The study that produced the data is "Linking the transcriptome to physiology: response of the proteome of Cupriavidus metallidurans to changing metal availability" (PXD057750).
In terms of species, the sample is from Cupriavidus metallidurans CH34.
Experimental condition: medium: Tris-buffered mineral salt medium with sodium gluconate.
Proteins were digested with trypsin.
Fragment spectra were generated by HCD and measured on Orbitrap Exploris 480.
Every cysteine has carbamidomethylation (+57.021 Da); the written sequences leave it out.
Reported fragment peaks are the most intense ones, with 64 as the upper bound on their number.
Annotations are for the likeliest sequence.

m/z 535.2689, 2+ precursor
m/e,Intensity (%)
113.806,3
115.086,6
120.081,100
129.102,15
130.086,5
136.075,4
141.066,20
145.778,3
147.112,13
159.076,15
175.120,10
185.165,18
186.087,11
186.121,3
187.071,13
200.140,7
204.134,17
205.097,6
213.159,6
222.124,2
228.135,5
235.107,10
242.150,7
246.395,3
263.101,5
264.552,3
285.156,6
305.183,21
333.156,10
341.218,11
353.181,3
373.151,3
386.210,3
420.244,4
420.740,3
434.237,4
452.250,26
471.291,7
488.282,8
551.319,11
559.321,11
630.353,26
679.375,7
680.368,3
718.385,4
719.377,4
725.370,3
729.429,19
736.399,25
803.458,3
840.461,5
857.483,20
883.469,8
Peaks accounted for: 147.112 -> y1 | 204.134 -> y2 | 305.183 -> y3 | 452.250 -> y4 | 551.319 -> y5 | 679.375 -> y6 | 736.399 -> y7 | 883.469 -> y8 | 187.071 -> b2 | 129.102 -> y1-H2O | 130.086 -> y1-NH3 | 186.121 -> y2-H2O | 434.237 -> y4-H2O | 718.385 -> y7-H2O | 719.377 -> y7-NH3 | 373.151 -> b4-H2O | 159.076 -> a2 | 186.087 -> int GQ | 200.140 -> int QV-CO | 205.097 -> int FG | 228.135 -> int QV | 235.107 -> int DF-CO | 263.101 -> int DF | 285.156 -> int GQV | 333.156 -> int FGQ | 120.081 -> immonium F
Interpretation: ADFGQVFTGK
Est. probability: 99%
Calculated monoisotopic mass: 1068.5240 Da
Mass error: -0.7 ppm
Share of listed intensity explained: 62%
Protein match: Sulfurtransferase (sseA, Q1LK29)
Protein positions: 224-233
Organism: Cupriavidus metallidurans
Looks chimeric with: VLQVAAAIER [z=2] - 175.120 -> y1 | 213.159 -> b2 | 341.218 -> b3 | 488.282 -> y4 | 559.321 -> y5 | 630.353 -> y6 | 729.429 -> y7 | 857.483 -> y8